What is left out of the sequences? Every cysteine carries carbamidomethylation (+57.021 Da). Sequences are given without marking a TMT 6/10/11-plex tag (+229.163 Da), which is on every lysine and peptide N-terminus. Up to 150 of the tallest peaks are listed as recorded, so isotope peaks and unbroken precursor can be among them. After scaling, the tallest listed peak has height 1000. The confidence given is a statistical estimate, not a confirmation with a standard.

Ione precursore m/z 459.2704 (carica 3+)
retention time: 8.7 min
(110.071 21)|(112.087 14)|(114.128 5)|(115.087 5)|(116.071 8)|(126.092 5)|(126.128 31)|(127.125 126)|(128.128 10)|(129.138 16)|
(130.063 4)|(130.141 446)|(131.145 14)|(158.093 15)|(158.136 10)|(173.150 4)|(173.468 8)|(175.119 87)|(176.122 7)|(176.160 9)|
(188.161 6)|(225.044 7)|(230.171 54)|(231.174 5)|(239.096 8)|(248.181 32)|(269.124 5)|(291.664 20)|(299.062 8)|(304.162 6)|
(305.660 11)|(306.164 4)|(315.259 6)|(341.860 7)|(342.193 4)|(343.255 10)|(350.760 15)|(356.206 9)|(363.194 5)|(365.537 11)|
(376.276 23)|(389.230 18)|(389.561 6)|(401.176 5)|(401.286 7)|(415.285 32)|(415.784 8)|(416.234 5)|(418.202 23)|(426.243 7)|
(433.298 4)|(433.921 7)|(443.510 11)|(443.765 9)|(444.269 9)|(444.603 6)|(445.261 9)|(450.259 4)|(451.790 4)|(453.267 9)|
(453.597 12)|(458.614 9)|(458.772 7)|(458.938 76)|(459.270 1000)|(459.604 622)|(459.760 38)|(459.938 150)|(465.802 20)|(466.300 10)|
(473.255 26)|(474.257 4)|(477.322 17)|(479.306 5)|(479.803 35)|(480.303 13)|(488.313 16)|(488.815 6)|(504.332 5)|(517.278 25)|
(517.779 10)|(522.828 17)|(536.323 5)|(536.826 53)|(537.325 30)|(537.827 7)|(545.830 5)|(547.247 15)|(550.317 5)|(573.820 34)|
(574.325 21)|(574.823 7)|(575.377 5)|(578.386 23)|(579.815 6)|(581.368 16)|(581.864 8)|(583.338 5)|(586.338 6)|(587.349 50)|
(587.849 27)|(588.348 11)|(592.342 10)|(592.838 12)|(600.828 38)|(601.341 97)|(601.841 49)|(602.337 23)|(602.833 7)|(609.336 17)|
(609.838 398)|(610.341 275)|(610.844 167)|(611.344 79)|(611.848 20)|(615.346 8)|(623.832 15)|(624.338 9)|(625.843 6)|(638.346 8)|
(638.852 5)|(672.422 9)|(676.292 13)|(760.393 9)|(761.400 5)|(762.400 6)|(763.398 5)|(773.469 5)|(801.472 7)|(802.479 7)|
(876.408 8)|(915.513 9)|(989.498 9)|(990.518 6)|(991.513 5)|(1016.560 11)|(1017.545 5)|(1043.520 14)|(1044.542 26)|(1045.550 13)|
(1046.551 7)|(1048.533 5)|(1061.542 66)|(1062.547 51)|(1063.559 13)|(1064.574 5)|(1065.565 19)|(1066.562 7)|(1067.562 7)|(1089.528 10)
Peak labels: 175.119 y(1); 304.162 y(2); 418.202 y(3); 547.247 y(4); 676.292 y(5); 517.278 y(6)²⁺; 343.255 b(1); 350.760 b(2)²⁺; 415.285 b(3)²⁺; 479.803 b(4)²⁺; 536.826 b(5)²⁺; 601.341 b(6)²⁺; 158.093 y(1)-NH3; 401.176 y(3)-NH3; 592.342 b(6)-H2O²⁺; 592.838 b(6)-NH3²⁺; 315.259 a(1); 453.267 parent-H2O³⁺; 453.597 parent-NH3³⁺; 459.270 parent³⁺; 112.087 R-NH3 immonium; 230.171 tag ion; 126.128 tag reporter; 127.125 tag reporter; 128.128 tag reporter; 129.138 tag reporter; 130.141 tag reporter; 131.145 tag reporter; 176.122 y(1) M+1; 231.174 tag ion M+1; 415.784 b(3)²⁺ M+1; 459.604 parent³⁺ M+1; 459.938 parent³⁺ M+2; 480.303 b(4)²⁺ M+1; 517.779 y(6)²⁺ M+1; 537.325 b(5)²⁺ M+1; 537.827 b(5)²⁺ M+2; 601.841 b(6)²⁺ M+1; 602.337 b(6)²⁺ M+2; 602.833 b(6)²⁺ M+3
Proposed peptide: LKEENER (0.99)
Modifications: only the fixed ones; Chemical formula: C53[13C]8H104N14[15N]2O19; Error: +1.5 ppm; Bonds covered: 6 of 6; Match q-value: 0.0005; From protein: BZIP domain-containing protein (CHLRE_10g438850v5, A0A2K3DAD2); Organism: Chlamydomonas reinhardtii; Measured neutral mass: 1374.789 Da; Residues whose order the peaks leave open: none

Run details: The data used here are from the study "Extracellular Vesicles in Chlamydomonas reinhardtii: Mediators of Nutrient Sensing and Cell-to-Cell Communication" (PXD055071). Taxon: Chlamydomonas reinhardtii. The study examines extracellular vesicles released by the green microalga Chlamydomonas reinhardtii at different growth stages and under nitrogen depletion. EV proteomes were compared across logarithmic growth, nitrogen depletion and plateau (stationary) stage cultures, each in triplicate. The sample: material: extracellular vesicles from culture medium. Protein digestion was performed with trypsin. Instrument and fragmentation method: Orbitrap Fusion, HCD.